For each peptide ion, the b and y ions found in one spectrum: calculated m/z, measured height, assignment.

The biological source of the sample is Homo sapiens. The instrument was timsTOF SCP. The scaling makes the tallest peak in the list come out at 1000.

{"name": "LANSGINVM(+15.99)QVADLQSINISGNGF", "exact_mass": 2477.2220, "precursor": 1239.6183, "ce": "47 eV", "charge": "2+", "peaks": [[223.1077, 708, "y2"], [299.1714, 469, "b3"], [386.2034, 198, "b4"], [443.2249, 385, "b5"], [481.2041, 583, "y5"], [556.3090, 385, "b6"], [594.2882, 438, "y6"], [670.3519, 490, "b7"], [708.3311, 1000, "y7"], [769.4203, 354, "b8"], [821.4152, 115, "y8"], [908.4472, 375, "y9"], [1036.5059, 698, "y10"]]}

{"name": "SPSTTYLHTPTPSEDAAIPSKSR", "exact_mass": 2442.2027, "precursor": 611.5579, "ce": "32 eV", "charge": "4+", "peaks": [[262.1510, 504, "y2"], [477.2780, 1000, "y4"], [574.3307, 734, "y5"], [629.3253, 688, "y12++"], [687.4148, 202, "y6"], [728.3755, 239, "y14++"], [750.3668, 477, "b7"], [758.4519, 422, "y7"], [807.8677, 449, "b15++"], [829.4890, 183, "y8"], [944.5160, 220, "y9"]]}

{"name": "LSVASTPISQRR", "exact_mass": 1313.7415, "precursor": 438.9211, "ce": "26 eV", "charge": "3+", "peaks": [[331.2201, 355, "y2"], [378.7274, 721, "y6++"], [429.2512, 413, "y7++"], [458.2609, 273, "b5"], [459.2787, 64, "y3"], [472.7672, 430, "y8++"], [508.2858, 1000, "y9++"], [546.3107, 465, "y4"], [557.8200, 401, "y10++"], [601.3360, 820, "y11++"], [659.3947, 52, "y5"], [756.4475, 314, "y6"], [857.4952, 273, "y7"], [1015.5643, 122, "y9"]]}

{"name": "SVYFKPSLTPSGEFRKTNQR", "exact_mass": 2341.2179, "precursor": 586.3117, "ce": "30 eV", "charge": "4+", "peaks": [[303.1775, 313, "y2"], [475.2700, 880, "y7++"], [497.2395, 418, "b4"], [518.2681, 299, "y4"], [539.7913, 388, "y8++"], [568.3020, 142, "y9++"], [604.3215, 522, "b11++"], [611.8180, 649, "y10++"], [625.3344, 284, "b5"], [646.3631, 261, "y5"], [660.3444, 970, "y11++"], [710.8682, 507, "y12++"], [802.4642, 216, "y6"], [809.4192, 194, "b7"], [810.9263, 1000, "y14++"], [859.4526, 604, "y15++"], [923.5001, 410, "y16++"]]}

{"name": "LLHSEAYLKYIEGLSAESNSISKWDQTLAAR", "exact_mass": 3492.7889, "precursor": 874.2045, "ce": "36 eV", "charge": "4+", "peaks": [[364.2343, 348, "b3"], [430.2773, 360, "y4"], [451.2664, 248, "b4"], [528.2979, 497, "b9++"], [531.3250, 273, "y5"], [544.7960, 696, "y9++"], [580.3090, 360, "b5"], [588.3120, 242, "y10++"], [609.8295, 559, "b10++"], [644.8541, 416, "y11++"], [651.3461, 143, "b6"], [659.3835, 168, "y6"], [666.3715, 422, "b11++"], [688.3701, 323, "y12++"], [730.8928, 404, "b12++"], [745.3915, 186, "y13++"], [759.4036, 379, "b13++"], [774.4105, 360, "y7"], [814.4094, 1000, "b7"], [815.9456, 292, "b14++"], [853.4288, 379, "y15++"], [888.9474, 311, "y16++"], [927.4935, 286, "b8"], [932.4634, 391, "y17++"], [960.4897, 68, "y8"], [989.0054, 385, "y18++"], [1003.0175, 596, "b18++"], [1017.5162, 180, "y19++"], [1055.5884, 323, "b9"], [1175.6167, 217, "y10"]]}

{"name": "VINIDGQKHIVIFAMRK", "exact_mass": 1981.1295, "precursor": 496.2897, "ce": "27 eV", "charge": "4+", "peaks": [[326.6836, 571, "y5++"], [327.2027, 659, "b3"], [432.7598, 846, "y7++"], [434.2544, 253, "y3"], [489.3019, 703, "y8++"], [505.2915, 670, "y4"], [559.8195, 1000, "b10++"], [652.3599, 539, "y5"], [685.9081, 692, "y11++"], [714.4188, 835, "y12++"], [765.4440, 220, "y6"], [771.9323, 583, "y13++"], [864.5124, 450, "y7"], [977.5965, 385, "y8"]]}

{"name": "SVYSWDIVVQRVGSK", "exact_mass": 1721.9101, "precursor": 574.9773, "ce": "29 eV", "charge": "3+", "peaks": [[291.1663, 455, "y3"], [350.1711, 1000, "b3"], [493.3113, 792, "y9++"], [546.3358, 662, "y5"], [550.8248, 896, "y10++"], [643.8644, 896, "y11++"], [674.3944, 117, "y6"], [687.3804, 688, "y12++"], [768.9121, 922, "y13++"], [773.4628, 961, "y7"], [872.5312, 545, "y8"], [1100.6422, 351, "y10"]]}

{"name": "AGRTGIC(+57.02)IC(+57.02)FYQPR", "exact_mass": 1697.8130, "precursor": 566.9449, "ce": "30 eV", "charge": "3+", "peaks": [[272.1717, 464, "y2"], [278.6637, 482, "b6++"], [285.1670, 250, "b3"], [358.6790, 619, "b7++"], [386.2146, 310, "b4"], [400.2303, 524, "y3"], [415.2211, 494, "b8++"], [435.7000, 369, "y6++"], [443.2361, 1000, "b5"], [495.2364, 542, "b9++"], [556.3202, 863, "b6"], [563.2936, 786, "y4"], [568.7706, 310, "b10++"], [572.2573, 351, "y8++"], [657.3101, 113, "y10++"], [710.3621, 923, "y5"], [716.3508, 512, "b7"], [814.3952, 310, "y13++"], [829.4349, 649, "b8"], [870.3927, 542, "y6"], [983.4767, 173, "y7"], [989.4655, 107, "b9"]]}

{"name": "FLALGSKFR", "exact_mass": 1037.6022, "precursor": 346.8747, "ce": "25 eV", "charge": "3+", "peaks": [[269.1608, 1000, "y4++"], [297.6715, 675, "y5++"], [322.1874, 832, "y2"], [354.2136, 843, "y6++"], [450.2823, 832, "y3"], [537.3143, 482, "y4"], [594.3358, 832, "y5"], [707.4199, 711, "y6"], [778.4570, 663, "y7"]]}